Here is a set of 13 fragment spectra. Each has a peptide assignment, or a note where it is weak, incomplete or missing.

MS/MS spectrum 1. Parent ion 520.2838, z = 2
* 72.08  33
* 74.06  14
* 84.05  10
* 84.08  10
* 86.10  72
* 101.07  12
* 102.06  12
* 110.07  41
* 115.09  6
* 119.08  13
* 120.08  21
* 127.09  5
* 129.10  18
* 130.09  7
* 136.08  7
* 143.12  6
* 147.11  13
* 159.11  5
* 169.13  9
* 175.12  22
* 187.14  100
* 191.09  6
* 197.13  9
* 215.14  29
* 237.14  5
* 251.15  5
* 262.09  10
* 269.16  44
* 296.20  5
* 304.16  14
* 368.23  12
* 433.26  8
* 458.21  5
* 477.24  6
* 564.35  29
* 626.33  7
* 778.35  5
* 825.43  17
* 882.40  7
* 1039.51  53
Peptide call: TLTC[Carbamidomethyl]PVVHL
ID confidence: 0.99
Competing matches: none found
Peaks accounted for: [(269.16, "y2+"), (368.23, "y3+"), (564.35, "y5+"), (825.43, "y7+"), (215.14, "b2+"), (251.15, "y2-H2O+"), (197.13, "b2-H2O+"), (458.21, "b4-H2O+"), (74.06, "a1+"), (187.14, "a2+"), (237.14, "VH internal"), (262.09, "TC[Carbamidomethyl] internal"), (296.20, "PVV internal"), (433.26, "PVVH internal"), (72.08, "imm V"), (86.10, "imm L/I"), (110.07, "imm H")]

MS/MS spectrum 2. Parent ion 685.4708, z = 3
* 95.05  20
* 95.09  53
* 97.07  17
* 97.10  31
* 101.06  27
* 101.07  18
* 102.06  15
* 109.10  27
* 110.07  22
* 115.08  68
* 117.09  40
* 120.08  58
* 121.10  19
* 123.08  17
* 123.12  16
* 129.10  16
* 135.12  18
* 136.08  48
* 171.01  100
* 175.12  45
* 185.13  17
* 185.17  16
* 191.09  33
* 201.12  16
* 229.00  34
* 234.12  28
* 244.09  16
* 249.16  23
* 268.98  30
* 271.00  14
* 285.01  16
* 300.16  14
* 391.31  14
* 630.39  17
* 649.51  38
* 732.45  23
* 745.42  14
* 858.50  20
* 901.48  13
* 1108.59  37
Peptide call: unidentified

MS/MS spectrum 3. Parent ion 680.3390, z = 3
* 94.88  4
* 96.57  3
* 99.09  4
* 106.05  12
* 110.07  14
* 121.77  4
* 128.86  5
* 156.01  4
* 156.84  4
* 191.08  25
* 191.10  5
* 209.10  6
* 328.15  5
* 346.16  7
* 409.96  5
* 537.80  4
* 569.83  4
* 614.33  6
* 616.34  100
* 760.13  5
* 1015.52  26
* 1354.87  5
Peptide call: none found

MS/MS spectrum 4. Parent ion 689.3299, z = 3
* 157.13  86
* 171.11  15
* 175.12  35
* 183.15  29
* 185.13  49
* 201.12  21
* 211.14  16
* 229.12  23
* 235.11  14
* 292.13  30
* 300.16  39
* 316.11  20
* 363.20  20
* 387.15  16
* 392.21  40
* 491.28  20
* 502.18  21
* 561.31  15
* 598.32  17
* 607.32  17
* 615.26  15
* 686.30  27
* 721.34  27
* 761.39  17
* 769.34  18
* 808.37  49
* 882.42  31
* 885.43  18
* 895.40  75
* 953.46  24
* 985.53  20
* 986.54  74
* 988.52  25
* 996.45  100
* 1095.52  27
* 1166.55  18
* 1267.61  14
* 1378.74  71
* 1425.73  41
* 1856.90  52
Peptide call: unassigned

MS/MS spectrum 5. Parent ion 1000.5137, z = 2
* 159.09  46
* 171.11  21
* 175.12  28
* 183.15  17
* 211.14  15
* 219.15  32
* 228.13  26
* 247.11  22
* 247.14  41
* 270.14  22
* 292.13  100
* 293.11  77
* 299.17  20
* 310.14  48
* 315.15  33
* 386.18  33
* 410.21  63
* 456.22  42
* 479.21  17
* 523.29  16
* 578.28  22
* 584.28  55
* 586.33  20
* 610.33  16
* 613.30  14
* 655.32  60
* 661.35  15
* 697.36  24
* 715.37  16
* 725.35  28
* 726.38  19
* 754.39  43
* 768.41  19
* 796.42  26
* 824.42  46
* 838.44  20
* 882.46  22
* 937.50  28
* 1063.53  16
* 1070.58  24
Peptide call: not identified

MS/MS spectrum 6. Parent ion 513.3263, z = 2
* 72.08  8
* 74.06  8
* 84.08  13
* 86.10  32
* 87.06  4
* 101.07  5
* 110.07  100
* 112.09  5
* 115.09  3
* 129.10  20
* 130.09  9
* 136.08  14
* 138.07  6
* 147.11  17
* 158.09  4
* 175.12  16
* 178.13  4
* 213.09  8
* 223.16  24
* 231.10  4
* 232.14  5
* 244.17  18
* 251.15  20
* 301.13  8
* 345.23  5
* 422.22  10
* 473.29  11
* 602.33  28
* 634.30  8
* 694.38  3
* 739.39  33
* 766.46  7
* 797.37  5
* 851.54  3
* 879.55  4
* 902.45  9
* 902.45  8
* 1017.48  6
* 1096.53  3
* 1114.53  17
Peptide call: RPQVIATLK
ID confidence: 0.45
Competing matches: PGRLDVKIK 0.10; something unlisted 0.45
Another sequence also explains some of the peaks.
Peaks accounted for, taking the likeliest candidate: [(147.11, "y1+"), (766.46, "b7+"), (879.55, "b8+"), (129.10, "y1-H2O+"), (130.09, "y1-NH3+"), (851.54, "y8-H2O+"), (232.14, "b4-H2O++"), (72.08, "imm V"), (74.06, "imm T"), (84.08, "imm K-NH3"), (86.10, "imm L/I"), (101.07, "imm Q"), (112.09, "imm R-NH3")]

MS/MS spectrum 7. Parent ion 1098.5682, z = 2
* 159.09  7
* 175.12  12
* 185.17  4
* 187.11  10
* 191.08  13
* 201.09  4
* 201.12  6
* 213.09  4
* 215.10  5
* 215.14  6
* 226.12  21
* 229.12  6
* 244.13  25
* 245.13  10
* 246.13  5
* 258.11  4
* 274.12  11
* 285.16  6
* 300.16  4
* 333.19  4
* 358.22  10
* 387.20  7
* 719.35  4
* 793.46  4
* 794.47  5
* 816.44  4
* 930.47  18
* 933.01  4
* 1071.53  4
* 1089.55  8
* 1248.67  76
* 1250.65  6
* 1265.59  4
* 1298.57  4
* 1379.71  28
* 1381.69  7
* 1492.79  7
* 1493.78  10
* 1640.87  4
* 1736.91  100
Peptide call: unassigned

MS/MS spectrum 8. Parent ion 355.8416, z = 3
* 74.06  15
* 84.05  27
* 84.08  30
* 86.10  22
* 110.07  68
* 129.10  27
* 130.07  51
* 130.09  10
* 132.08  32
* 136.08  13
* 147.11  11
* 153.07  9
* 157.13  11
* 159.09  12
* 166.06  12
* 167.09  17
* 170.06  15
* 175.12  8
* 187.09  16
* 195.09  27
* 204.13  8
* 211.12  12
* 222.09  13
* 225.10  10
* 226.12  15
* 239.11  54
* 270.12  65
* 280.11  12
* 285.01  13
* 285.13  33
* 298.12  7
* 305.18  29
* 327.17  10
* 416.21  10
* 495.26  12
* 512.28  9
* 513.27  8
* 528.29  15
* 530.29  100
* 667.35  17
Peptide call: not identified

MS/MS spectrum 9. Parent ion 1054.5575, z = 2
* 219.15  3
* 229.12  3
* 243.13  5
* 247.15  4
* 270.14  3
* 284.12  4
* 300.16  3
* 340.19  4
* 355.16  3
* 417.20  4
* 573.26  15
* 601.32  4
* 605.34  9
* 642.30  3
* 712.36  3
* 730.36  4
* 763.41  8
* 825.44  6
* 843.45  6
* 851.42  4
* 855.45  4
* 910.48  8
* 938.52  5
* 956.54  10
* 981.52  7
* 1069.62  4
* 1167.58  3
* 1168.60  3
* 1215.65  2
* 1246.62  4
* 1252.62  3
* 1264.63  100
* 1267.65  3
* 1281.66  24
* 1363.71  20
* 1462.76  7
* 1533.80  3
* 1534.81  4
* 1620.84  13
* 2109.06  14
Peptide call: IEEIAKQHPEAAAYAPGSIL
ID confidence: 0.15
Competing matches: LDALGVDYRPPGGPLPWQR with an M+1 precursor 0.10; something unlisted 0.75
Another sequence also explains some of the peaks.
Peaks accounted for, taking the likeliest candidate: [(243.13, "b2+"), (1246.62, "b11+"), (1534.81, "y15-H2O+"), (1533.80, "b14-H2O+"), (851.42, "b16-H2O++")]

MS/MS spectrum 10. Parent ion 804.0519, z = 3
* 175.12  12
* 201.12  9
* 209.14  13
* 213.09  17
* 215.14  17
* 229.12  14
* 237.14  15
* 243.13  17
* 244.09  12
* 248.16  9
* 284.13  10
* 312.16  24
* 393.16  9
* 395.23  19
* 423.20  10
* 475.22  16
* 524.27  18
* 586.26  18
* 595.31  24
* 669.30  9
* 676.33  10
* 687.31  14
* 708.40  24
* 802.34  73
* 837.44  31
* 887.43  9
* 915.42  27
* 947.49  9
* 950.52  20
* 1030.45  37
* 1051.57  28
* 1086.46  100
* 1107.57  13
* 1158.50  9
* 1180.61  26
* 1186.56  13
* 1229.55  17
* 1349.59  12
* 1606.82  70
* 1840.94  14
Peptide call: not identified

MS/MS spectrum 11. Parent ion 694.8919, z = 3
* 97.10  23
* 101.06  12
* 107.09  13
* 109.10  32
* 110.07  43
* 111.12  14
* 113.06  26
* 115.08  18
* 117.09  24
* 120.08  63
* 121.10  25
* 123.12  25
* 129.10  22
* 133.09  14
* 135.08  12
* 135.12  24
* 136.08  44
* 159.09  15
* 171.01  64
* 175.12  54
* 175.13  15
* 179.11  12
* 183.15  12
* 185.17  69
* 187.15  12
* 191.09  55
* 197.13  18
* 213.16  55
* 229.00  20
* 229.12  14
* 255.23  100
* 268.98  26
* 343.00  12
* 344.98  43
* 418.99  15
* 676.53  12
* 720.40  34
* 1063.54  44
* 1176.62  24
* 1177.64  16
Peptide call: none found

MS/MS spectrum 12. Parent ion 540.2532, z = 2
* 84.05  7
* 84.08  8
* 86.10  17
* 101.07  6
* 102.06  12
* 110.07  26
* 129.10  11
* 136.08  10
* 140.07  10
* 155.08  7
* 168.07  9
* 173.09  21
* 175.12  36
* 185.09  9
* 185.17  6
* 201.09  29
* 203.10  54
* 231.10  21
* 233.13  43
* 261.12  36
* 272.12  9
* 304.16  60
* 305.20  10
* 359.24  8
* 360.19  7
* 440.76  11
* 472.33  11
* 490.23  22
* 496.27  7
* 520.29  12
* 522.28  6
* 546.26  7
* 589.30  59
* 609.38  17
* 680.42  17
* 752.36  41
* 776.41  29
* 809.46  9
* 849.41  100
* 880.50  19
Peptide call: unidentified

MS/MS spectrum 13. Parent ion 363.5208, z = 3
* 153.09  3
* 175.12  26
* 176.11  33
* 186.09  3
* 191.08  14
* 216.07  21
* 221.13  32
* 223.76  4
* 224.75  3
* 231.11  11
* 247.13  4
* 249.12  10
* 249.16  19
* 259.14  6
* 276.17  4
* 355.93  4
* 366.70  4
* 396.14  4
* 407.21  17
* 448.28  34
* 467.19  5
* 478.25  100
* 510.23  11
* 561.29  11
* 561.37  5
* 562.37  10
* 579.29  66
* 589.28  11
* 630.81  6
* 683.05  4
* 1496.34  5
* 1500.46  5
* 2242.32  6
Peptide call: unassigned

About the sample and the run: The biological material was derived from Streptomyces rimosus subsp. rimosus. Multi-omics comparison of wild-type Streptomyces rimosus with a classical-mutagenesis oxytetracycline hyperproducer, and a derivative in which the oxytetracycline cluster was deleted, grown in mannitol minimal medium. Label-free proteomes were taken during the oxytetracycline production phase (24 h) in biological triplicates. The runs here are MaxQuant peak-list partitions that each contain spectra from all samples. Peptides were produced with trypsin as the protease. Spectrometer: Q Exactive HF. Fragment peaks have been charge-reduced to 1+ wherever their charge could be determined.